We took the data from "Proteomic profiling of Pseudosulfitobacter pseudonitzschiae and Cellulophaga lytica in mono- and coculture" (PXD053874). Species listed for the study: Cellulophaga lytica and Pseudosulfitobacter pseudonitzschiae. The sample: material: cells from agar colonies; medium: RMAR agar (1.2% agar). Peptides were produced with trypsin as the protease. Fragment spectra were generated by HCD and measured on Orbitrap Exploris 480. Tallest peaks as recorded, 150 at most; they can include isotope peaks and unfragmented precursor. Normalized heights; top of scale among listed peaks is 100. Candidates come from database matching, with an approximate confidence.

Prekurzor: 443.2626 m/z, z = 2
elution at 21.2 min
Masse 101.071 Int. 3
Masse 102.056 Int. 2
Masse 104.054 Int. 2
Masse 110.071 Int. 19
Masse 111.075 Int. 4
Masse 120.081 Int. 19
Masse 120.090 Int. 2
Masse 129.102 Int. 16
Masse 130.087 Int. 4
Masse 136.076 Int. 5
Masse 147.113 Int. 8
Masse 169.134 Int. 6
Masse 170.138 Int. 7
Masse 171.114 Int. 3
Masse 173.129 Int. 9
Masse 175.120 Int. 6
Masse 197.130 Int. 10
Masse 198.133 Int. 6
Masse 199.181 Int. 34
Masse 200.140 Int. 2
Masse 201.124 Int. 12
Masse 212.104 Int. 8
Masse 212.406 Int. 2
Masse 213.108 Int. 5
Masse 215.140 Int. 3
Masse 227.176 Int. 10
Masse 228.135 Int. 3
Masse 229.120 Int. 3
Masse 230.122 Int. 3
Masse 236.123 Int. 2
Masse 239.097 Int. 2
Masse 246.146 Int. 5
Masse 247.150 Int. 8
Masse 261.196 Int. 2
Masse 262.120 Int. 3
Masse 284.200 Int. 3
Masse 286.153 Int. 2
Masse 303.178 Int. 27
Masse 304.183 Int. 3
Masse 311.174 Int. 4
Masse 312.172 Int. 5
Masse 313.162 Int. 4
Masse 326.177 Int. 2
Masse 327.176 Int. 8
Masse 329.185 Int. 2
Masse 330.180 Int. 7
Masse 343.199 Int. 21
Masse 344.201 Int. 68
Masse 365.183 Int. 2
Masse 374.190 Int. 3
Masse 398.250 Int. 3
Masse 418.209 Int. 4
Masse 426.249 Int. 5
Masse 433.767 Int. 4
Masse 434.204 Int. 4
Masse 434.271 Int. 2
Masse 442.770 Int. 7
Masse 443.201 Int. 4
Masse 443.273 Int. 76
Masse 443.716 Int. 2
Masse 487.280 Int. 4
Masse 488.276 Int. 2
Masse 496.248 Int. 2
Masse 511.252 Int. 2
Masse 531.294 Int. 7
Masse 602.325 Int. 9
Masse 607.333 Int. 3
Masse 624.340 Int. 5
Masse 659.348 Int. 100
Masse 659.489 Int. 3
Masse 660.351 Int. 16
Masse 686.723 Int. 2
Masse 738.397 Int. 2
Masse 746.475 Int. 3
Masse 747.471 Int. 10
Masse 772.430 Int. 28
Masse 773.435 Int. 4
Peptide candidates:
1. ILGALDQR 99%
Mods: none; Molecular formula: C38H68N12O12; Theoretical neutral mass: 884.5080 Da; Precursor mass error: +3.0 ppm; Matched intensity: 39%; Backbone bonds with an ion: 7 of 7; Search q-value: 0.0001; From protein: DNA mismatch repair protein MutS domain protein (Celly_1818, F0RC07); Protein's organism: Cellulophaga lytica; Measured neutral mass: 884.511 Da; Stretches of unproven order: none
Peak annotations:
  101.071 Imm-Q
  171.114 int(LG)
  175.120 y1
  199.181 a2
  201.124 int(LD-CO)
  227.176 b2
  229.120 int(LD)
  284.200 b3
  286.153 y2-NH3
  303.178 y2
  304.183 y2 isotope
  330.180 y6(2+)
  418.209 y3
  531.294 y4
  602.325 y5
  659.348 y6
  660.351 y6 isotope
  772.430 y7
  773.435 y7 isotope